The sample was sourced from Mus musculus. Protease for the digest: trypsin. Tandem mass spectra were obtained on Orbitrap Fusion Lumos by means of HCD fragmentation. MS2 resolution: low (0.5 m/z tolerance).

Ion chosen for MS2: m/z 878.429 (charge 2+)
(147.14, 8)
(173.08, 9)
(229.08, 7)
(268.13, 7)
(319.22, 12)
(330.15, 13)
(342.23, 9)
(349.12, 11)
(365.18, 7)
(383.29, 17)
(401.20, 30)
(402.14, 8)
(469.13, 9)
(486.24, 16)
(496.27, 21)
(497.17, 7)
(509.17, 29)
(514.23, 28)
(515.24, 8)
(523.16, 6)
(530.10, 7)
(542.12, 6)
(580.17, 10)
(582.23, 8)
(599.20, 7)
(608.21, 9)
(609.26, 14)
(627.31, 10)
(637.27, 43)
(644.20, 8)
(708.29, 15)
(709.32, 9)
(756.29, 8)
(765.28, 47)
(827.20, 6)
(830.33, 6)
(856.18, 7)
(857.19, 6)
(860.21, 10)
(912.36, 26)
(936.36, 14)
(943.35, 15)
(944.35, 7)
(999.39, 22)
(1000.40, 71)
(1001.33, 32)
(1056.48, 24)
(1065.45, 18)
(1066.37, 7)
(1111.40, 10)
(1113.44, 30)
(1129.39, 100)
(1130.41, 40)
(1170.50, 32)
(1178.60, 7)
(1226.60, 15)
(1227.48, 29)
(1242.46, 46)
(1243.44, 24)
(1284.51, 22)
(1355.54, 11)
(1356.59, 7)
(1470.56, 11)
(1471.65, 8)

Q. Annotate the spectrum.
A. 147.14 y(1) | 173.08 b(2) | 268.13 b(3)-18 | 349.12 y(3) | 401.20 b(4) | 402.14 b(4) iso1 | 486.24 a(5) | 496.27 b(5)-18 | 509.17 y(4) | 514.23 b(5) | 515.24 b(5) iso1 | 599.20 a(6) | 608.21 y(5) | 609.26 b(6)-18 | 627.31 b(6) | 709.32 y(6) | 756.29 b(7) | 856.18 y(7) | 943.35 y(8) | 944.35 y(8) iso1 | 1000.40 y(9) | 1001.33 y(9) iso1 | 1111.40 y(10)-18 | 1129.39 y(10) | 1130.41 y(10) iso1 | 1242.46 y(11) | 1243.44 y(11) iso1 | 1355.54 y(12) | 1356.59 y(12) iso1 | 1470.56 y(13) | 1471.65 y(13) iso1

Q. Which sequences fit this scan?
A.
1. ATLDLIEGSM[Oxidation]TVC[Carbamidomethyl]TTK - very high, 99%

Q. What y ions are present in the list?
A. y1, y3, y4, y5, y6, y7, y8, y9, y10, y11, y12 and y13.